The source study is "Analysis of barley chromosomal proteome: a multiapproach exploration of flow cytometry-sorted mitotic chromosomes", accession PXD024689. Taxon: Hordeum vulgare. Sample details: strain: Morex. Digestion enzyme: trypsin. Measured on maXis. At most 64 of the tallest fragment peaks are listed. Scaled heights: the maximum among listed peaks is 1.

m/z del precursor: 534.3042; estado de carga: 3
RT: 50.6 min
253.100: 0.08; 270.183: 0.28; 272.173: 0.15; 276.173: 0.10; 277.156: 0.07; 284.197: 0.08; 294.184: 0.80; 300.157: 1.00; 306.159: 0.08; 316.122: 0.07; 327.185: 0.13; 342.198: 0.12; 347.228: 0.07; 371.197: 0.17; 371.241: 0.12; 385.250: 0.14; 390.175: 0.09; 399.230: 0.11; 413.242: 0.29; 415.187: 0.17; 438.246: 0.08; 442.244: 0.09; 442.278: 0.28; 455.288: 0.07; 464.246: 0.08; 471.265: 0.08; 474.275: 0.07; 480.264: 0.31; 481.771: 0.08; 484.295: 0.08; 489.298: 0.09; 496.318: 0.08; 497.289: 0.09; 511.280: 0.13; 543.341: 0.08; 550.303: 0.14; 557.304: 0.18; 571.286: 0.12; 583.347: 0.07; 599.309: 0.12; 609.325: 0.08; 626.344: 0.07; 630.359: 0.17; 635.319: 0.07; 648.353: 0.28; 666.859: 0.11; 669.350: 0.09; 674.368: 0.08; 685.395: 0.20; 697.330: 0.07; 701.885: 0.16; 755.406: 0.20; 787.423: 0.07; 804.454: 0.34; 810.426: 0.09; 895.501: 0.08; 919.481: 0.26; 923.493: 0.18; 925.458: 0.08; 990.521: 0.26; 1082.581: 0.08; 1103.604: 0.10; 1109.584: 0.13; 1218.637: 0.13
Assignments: [(294.184, "y2"), (480.264, "y3"), (648.353, "y5"), (804.454, "y6"), (919.481, "y7"), (990.521, "y8"), (1103.604, "y9"), (1218.637, "y10"), (701.885, "y12++"), (270.183, "b3"), (276.173, "y2-H2O"), (277.156, "y2-NH3"), (787.423, "y6-NH3"), (284.197, "internal VAI"), (300.157, "internal AID"), (399.230, "internal VAID"), (413.242, "internal AIDL"), (415.187, "internal DLAD"), (511.280, "internal RPAW")]
Candidates:
#1 VVAIDLADRPAWFK [firm]
Formula: C76H117N19O19
Explained intensity: 50%
Cleavages seen: 10 of 13
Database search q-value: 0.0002
Source protein: GST N-terminal domain-containing protein (LOC123448967, A0A8I6XR17)
Measured neutral mass: 1599.891 Da
Order not shown by the fragments: P10-A11, F13-K14